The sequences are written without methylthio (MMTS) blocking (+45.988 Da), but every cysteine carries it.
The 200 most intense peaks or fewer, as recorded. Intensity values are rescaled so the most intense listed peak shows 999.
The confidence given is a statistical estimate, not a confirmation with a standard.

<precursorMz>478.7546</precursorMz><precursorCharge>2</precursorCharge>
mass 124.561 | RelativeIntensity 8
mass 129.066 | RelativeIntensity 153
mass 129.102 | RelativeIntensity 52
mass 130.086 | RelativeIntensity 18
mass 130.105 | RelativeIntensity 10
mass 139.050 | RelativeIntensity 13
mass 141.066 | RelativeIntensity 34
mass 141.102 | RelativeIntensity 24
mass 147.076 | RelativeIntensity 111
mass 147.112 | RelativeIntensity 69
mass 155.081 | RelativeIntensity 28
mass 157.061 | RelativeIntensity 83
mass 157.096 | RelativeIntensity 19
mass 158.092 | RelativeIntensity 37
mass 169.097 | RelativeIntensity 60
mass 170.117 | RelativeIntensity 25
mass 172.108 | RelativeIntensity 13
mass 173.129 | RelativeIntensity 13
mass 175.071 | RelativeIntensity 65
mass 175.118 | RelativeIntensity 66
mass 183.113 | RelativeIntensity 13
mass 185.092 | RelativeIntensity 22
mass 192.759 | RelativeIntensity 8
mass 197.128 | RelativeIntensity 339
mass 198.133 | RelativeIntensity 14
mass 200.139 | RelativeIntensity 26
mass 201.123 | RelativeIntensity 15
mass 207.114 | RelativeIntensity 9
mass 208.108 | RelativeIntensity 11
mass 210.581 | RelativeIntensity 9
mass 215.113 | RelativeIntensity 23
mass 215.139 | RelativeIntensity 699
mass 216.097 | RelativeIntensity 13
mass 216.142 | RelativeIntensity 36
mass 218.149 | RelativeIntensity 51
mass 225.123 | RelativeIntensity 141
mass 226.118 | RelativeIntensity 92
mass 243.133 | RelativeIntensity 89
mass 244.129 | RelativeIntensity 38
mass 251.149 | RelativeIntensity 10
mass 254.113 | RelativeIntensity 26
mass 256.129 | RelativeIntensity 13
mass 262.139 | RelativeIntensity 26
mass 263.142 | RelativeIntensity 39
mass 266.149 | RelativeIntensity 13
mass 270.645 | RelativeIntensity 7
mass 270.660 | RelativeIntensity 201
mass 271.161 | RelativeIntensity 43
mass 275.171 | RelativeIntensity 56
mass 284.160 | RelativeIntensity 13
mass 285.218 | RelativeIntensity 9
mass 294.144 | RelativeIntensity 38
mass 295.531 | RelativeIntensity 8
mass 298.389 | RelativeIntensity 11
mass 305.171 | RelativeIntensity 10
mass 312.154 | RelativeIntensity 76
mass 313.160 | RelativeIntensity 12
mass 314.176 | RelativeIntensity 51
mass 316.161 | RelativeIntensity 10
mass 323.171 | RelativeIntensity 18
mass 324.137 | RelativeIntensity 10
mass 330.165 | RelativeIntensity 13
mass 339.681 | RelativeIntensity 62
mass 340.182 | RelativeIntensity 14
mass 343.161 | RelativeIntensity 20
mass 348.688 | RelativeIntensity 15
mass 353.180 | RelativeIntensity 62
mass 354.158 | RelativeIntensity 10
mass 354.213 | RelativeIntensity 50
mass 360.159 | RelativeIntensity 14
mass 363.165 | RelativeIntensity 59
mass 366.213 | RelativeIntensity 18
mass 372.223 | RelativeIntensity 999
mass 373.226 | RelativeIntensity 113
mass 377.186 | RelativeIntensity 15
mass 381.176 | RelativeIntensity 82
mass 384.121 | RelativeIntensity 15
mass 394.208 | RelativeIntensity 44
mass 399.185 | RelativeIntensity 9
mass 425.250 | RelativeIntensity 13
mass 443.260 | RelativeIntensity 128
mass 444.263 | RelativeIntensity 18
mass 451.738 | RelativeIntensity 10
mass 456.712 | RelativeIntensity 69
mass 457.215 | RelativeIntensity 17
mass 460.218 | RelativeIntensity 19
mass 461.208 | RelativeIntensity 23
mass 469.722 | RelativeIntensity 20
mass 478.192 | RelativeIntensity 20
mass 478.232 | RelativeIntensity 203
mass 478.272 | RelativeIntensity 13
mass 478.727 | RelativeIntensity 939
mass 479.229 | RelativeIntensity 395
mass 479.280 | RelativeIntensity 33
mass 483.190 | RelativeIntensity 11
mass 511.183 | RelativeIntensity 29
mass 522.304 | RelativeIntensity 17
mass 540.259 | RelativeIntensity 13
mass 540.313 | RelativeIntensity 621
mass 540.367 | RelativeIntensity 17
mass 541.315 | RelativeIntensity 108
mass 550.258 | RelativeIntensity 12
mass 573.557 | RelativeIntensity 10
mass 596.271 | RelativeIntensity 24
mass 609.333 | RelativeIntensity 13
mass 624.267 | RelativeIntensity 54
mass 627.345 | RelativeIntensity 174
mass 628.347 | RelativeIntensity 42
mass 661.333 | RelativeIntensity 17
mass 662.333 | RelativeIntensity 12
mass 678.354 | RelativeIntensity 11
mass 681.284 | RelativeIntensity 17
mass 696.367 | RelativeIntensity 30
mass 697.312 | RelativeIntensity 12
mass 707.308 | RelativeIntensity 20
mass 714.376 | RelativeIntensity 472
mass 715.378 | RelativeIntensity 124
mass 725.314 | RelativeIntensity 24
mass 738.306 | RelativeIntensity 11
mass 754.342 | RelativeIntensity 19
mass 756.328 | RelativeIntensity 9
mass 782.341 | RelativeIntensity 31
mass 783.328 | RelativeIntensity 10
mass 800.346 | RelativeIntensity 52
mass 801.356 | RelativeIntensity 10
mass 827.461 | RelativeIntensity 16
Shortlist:
#1 ELSSPAPGAK, very high, 99%
Modified residues: none
Precursor neutral mass: 955.495 Da
Order not fixed by the main ion series: none
Fragment matches:
147.112 → y1
218.149 → y2
275.171 → y3
372.223 → y4
443.260 → y5
540.313 → y6
270.660 → y6++
627.345 → y7
314.176 → y7++
714.376 → y8
827.461 → y9
243.133 → b2
330.165 → b3
129.102 → y1-H2O
130.086 → y1-NH3
200.139 → y2-H2O
201.123 → y2-NH3
354.213 → y4-H2O
609.333 → y7-H2O
305.171 → y7-H2O++
696.367 → y8-H2O
348.688 → y8-H2O++
225.123 → b2-H2O
312.154 → b3-H2O
399.185 → b4-H2O
215.139 → a2
129.066 → int GA
141.102 → int PA-CO
147.076 → int SS-CO
155.081 → int PG
157.061 → int SS-H2O
157.096 → int SP-CO
169.097 → int PA
175.071 → int SS
185.092 → int SP
226.118 → int APG
256.129 → int SPA
266.149 → int PAP
323.171 → int PAPG
343.161 → int SSPA
353.180 → int SPAP
394.208 → int PAPGA
130.105 → y1-H2O 13C
216.142 → a2 13C
271.161 → y6++ 13C
313.160 → b3-H2O 13C
373.226 → y4 13C
444.263 → y5 13C
541.315 → y6 13C
628.347 → y7 13C
715.378 → y8 13C

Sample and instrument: Source organism: Marchantia polymorpha. Protease used: trypsin. Fragmentation by HCD; spectra measured on Orbitrap Exploris 480.